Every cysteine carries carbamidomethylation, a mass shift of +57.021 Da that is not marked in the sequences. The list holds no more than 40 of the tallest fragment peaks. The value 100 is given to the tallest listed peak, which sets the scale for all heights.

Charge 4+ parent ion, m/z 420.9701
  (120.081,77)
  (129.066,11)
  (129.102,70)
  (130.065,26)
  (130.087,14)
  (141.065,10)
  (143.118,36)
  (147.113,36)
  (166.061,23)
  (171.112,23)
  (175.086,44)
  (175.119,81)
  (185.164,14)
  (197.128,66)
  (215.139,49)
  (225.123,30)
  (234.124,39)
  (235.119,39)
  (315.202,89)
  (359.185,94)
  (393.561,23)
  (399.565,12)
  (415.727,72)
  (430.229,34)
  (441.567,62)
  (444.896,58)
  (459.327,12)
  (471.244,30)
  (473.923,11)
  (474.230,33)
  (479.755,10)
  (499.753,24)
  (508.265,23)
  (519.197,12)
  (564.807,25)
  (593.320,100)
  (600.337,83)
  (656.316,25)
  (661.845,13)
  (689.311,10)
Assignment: NFPHGLGQISRPSDR
Match probability: 99%
Could also be: -
Formula: C72H113N25O22 | Theoretical neutral mass: 1679.8492 Da | Error: +1.2 ppm | Intensity explained: 51% | Bond coverage: 10 of 14 | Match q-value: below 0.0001 | From protein: beta-glucosidase (CCNA_03149, A0A0H3CBJ4) | Residues: 94-108 | Order taken from the database: N1-F2, S10-R11, P12-D14
Marked peaks:
immonium F 120.081
GL-CO internal 143.118
GL internal 171.112
y1+ 175.119
a2+ 234.124
PH internal 235.119
y6++ 359.185
y7++ 415.727
y12+++ 441.567
y8-NH3++ 471.244
y13+++ 473.923
y4+ 474.230
y8++ 479.755
y9-NH3++ 499.753
y9++ 508.265
y10++ 564.807
y11++ 593.320
y12++ 661.845

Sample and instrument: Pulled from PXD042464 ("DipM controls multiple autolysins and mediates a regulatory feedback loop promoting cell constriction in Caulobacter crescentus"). The material is from Caulobacter vibrioides. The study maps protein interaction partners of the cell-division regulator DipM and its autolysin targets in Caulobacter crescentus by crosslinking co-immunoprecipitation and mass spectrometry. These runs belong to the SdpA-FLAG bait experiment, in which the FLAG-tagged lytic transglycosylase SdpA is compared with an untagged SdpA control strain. Sample details: strain: NA1000 derivative; material: cells; extract: anti-FLAG co-immunoprecipitation after formaldehyde crosslinking. Proteins were subjected to digestion with trypsin. These are HCD spectra acquired on Q Exactive Plus.